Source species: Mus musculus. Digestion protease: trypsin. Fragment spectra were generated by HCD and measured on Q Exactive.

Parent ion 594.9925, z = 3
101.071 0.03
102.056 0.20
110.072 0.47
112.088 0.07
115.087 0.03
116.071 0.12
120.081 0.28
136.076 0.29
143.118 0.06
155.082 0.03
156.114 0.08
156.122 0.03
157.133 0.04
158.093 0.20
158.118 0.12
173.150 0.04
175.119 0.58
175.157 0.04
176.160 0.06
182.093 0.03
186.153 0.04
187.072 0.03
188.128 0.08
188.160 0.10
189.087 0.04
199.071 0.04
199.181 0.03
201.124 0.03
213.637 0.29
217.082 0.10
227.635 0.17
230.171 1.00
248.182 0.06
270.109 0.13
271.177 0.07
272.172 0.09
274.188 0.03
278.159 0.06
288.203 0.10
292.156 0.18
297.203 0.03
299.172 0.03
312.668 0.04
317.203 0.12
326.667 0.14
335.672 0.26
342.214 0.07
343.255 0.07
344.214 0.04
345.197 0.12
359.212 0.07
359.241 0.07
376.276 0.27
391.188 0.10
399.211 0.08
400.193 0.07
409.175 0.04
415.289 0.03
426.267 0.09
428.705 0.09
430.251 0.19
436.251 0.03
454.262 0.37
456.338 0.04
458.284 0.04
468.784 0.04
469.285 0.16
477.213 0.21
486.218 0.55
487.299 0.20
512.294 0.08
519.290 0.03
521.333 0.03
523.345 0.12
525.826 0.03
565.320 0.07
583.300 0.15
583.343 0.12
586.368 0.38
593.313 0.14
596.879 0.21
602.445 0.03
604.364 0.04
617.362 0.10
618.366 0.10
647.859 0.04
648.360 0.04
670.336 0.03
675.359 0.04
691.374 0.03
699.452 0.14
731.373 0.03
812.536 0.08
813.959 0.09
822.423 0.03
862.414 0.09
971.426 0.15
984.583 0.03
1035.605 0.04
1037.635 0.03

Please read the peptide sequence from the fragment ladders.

For the precursor at m/z 594.9925 in charge state 3+, the neutral mass is 1781.956 Da.

y ions: C-terminus first, starting mass water plus a proton (19.018):
y1 175.119: +156.101 = R
y2 288.203: +113.084 = L/I
y3 359.241: +71.038 = A
y4 487.299: +128.058 = Q
y5 586.368: +99.069 = V
y6 699.452: +113.084 = L/I
y7 812.536: +113.084 = L/I
y9 984.583: +172.047 = a gap that could be D + G
Subtract the last y ion from the whole peptide (MH+): 798.38 = residues not identified by this step

b-ion ladder, read starting at the N-terminus, from a single proton (1.007):
b1 317.203: +316.196 = S with the terminal +229.16
b2 454.262: +137.059 = H
b3 583.300: +129.038 = E
b4 670.336: +87.036 = S
b? 971.426: +301.090 = a gap that could be D + W

Between the cleavages of b 670.336 and y 984.583, by the precursor mass: 129.05 = E

Combined: (+229.16)-SHESE{172.047}LLVQALR. These steps give only the mass of each gap. Mass does not tell L from I, so L stands for either.

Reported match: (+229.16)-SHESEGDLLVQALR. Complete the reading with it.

172.047: GD, 172.048 by calculation
Peptide mass: 1781.947 Da (calculated).

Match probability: 99%
Ion assignments: 230.171: tag ion | 175.119: y1+ | 486.218: b7++ | 110.072: imm. H | 586.368: y5+ | 454.262: b2+ | 335.672: b4++ | 477.213: b7-H2O++ | 487.299: y4+ | 102.056: imm. E | 158.093: y1-NH3+ | 292.156: b3++ | 227.635: b2++ | 469.285: y4-H2O+ | 971.426: b7+ | 583.300: b3+ | 699.452: y6+ | 326.667: b4-H2O++ | 317.203: b1+ | 288.203: y2+ | 217.082: internal-ES | 391.188: b5-H2O++ | 428.705: b6++ | 426.267: a2+ | 812.536: y7+ | 400.193: b5++ | 271.177: y2-NH3+ | 342.214: y3-NH3+ | 359.241: y3+ | 112.088: imm. R-NH3 | 199.071: internal-ES-H2O | 189.087: internal-ES-CO | 187.072: internal-EG | 299.172: internal-VQA | 436.251: b2-H2O+ | 101.071: imm. Q | 984.583: y9+ | 670.336: b4+